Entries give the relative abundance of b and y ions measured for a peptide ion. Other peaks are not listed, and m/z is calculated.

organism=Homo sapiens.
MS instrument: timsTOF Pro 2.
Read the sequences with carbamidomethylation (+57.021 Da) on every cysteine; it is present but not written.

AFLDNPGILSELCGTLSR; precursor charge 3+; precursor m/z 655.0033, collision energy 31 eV
347.171; 327 (y6^2+)
375.235; 391 (y3)
403.713; 633 (y7^2+)
476.283; 383 (y4)
533.304; 952 (y5)
561.267; 573 (b5)
568.292; 331 (y10^2+)
693.335; 577 (y6)
701.872; 1000 (y13^2+)
715.341; 238 (b7)
758.893; 621 (y14^2+)
806.419; 335 (y7)
828.425; 335 (b8)
935.461; 294 (y8)
941.509; 36 (b9)
1022.494; 584 (y9)
1028.541; 347 (b10)
1135.578; 181 (y10)

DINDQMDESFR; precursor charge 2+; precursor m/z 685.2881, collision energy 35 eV
322.187; 476 (y2)
343.161; 471 (b3)
409.219; 659 (y3)
458.188; 442 (b4)
538.262; 380 (y4)
586.247; 404 (b5)
653.289; 414 (y5)
784.329; 1000 (y6)
912.388; 365 (y7)
1027.415; 356 (y8)
1141.458; 529 (y9)

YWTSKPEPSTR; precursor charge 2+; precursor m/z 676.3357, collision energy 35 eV
666.325; 212 (b5)
686.347; 1000 (y6)
814.442; 414 (y7)
901.474; 611 (y8)
1002.521; 520 (y9)

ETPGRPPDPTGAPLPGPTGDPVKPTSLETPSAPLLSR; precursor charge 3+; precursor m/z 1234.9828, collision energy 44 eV
656.409; 616 (y6)
840.494; 1000 (y8)
850.405; 491 (b8)
897.012; 884 (y17^2+)
1105.527; 80 (b11)
1328.221; 946 (y27^2+)
1386.701; 420 (b14)

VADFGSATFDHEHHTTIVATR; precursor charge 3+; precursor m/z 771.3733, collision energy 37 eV
286.140; 307 (b3)
490.230; 431 (b5)
648.299; 422 (b7)
651.339; 495 (y11^2+)
660.404; 344 (y6)
707.805; 826 (b13^2+)
749.346; 440 (b8)
761.452; 385 (y7)
776.334; 303 (b14^2+)
782.387; 1000 (y13^2+)
868.429; 573 (y15^2+)
898.510; 225 (y8)
911.945; 349 (y16^2+)
940.456; 743 (y17^2+)
1013.990; 605 (y18^2+)
1071.504; 542 (y19^2+)
1164.612; 417 (y10)

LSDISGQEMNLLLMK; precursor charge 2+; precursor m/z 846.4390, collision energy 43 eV
316.150; 1000 (b3)
391.237; 754 (y3)
429.234; 912 (b4)
504.321; 433 (y4)
516.266; 591 (b5)
573.288; 152 (b6)
617.405; 503 (y5)
731.448; 538 (y6)
830.389; 573 (b8)
862.489; 532 (y7)
991.531; 872 (y8)
1119.590; 544 (y9)
1176.612; 573 (y10)
1188.557; 509 (b11)
1263.644; 129 (y11)
1376.728; 240 (y12)
1578.787; 240 (y14)

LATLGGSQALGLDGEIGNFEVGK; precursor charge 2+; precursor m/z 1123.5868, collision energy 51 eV
204.134; 867 (y2)
286.176; 597 (b3)
303.203; 558 (y3)
399.260; 253 (b4)
432.245; 485 (y4)
456.282; 365 (b5)
513.303; 416 (b6)
579.314; 296 (y5)
600.335; 494 (b7)
693.357; 271 (y6)
728.394; 841 (b8)
750.378; 906 (y7)
799.431; 953 (b9)
863.462; 288 (y8)
912.515; 1000 (b10)
969.536; 262 (b11)
992.505; 335 (y9)
1049.526; 953 (y10)
1082.620; 232 (b12)
1164.553; 751 (y11)
1197.647; 258 (b13)
1254.669; 266 (b14)
1277.637; 481 (y12)
1334.659; 751 (y13)
1383.711; 322 (b15)
1447.743; 532 (y14)
1496.796; 391 (b16)
1518.780; 301 (y15)

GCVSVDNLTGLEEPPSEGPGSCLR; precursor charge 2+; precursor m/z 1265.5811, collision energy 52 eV
689.340; 866 (y6)
845.382; 433 (b8)
962.436; 1000 (y9)
1156.542; 220 (y11)
1471.673; 606 (b14)

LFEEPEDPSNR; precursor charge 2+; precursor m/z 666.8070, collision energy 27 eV
390.202; 745 (b3)
473.247; 1000 (y4)
519.245; 758 (b4)
588.274; 295 (y5)
717.316; 445 (y6)
814.369; 890 (y7)
860.367; 216 (b7)
943.412; 674 (y8)
1072.454; 524 (y9)

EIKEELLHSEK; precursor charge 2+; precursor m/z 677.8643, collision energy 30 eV
363.187; 715 (y3)
371.229; 477 (b3)
500.246; 1000 (y4)
613.330; 617 (y5)
629.314; 485 (b5)
742.398; 570 (b6)
855.457; 349 (y7)
855.482; 400 (b7)
984.500; 294 (y8)
1079.573; 400 (b9)
1112.595; 515 (y9)
1208.616; 366 (b10)

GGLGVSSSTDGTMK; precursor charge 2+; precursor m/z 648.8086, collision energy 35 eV
278.153; 396 (y2)
285.156; 268 (b4)
379.201; 251 (y3)
384.224; 359 (b5)
436.222; 390 (y4)
471.256; 299 (b6)
551.249; 205 (y5)
652.297; 299 (y6)
739.329; 655 (y7)
826.361; 131 (y8)
913.393; 1000 (y9)
1012.462; 242 (y10)
1069.483; 425 (y11)